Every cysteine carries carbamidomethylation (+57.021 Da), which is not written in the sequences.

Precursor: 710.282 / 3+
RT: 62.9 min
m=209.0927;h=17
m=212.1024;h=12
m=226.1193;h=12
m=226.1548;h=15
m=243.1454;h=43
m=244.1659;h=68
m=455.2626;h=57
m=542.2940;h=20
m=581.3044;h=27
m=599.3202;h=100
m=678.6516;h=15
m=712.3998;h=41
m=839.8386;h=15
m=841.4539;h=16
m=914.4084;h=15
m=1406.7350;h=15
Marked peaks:
212.10: internal PN
226.12: b2-NH3
226.15: y2-H2O
243.15: b2
244.17: y2
455.26: y4
542.29: y5
581.30: y6-H2O
599.32: y6
712.40: y7
Putative IDs:
#1 NKS[Phospho]ENEEDDM[Oxidation]ELGSPNPK [fairly confident]
Modifications: phosphorylation on S3 and oxidation on M10
Molecular formula: C81H130N23O40PS
Monoisotopic mass: 2127.8304 Da
Backbone bonds with an ion: 6 of 17
Neutral mass: 2127.824 Da

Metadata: Sample species: Caenorhabditis elegans. The study asks how C. elegans encodes a learned salt concentration, and seeks neuronal targets of the kinase PKC-1. Neuron-specific proteins were biotinylated by pan-neuronal TurboID and enriched with streptavidin. Total and phosphopeptide profiles were then compared between pkc-1 loss-of-function mutants and worms expressing gain-of-function pkc-1 pan-neuronally, in triplicate. Sample details: material: whole animals, neuronal proteins labelled by TurboID; genotype: pan-neuronal pkc-1(A160E) gain of function; pan-neuronal TurboID; time: young adult; extract: streptavidin-enriched proteins, phosphopeptides. Protein digestion was performed with trypsin. MS2 spectra: HCD, acquired on Q Exactive HF.